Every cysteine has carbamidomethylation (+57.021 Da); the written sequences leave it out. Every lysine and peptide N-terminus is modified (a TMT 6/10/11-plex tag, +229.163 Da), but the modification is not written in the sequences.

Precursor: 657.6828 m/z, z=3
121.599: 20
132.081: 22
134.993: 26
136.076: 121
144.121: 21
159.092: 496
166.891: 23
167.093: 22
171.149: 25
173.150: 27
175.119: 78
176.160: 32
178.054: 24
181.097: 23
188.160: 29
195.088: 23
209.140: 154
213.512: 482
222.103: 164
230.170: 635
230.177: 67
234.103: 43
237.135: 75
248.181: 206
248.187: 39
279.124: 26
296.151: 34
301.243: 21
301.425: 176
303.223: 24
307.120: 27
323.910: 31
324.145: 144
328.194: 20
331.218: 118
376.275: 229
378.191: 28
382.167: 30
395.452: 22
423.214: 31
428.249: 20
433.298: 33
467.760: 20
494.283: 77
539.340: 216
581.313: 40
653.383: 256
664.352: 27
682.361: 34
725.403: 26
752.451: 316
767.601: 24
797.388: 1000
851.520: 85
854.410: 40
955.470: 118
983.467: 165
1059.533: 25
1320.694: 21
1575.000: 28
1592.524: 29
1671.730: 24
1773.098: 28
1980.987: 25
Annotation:
376.275 → y_1 +K
539.340 → y_2 +Y
653.383 → y_3 +N
752.451 → y_4 +V
851.520 → y_5 +V
331.218 → b_1 +T
494.283 → b_2 +Y
581.313 → b_3 +S
682.361 → b_4 +T
797.388 → b_5 +D
983.467 → b_6 +W
664.352 → b_4-H2O
303.223 → a_1
955.470 → a_6
209.140 → int(HV-CO)
237.135 → int(HV)
296.151 → int(WH-CO)
324.145 → int(WH)
423.214 → int(WHV)
136.076 → imm. Y
159.092 → imm. W
230.170 → whole tag
Potential peptides: {"TYSTDWHVVNYK": "99%"}
Modified residues: only the fixed ones | Elemental formula: C86[13C]8H137N19[15N]2O25 | Monoisotopic mass: 1970.0304 Da | Species: Mus musculus | Stretches of unproven order: none

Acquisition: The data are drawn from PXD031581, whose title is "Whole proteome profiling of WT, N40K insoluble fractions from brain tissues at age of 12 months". Source species: Mus musculus. Sample conditions: run type: fraction series; material: hippocampus; time: 12 months of age; extract: RIPA-insoluble fraction (8 M urea, 2% SDS); tmt mix: wild type and N40K transgenic; fraction: 15. Proteins were subjected to digestion with trypsin. The fragmentation method was HCD, and the measurements were made on Q Exactive HF.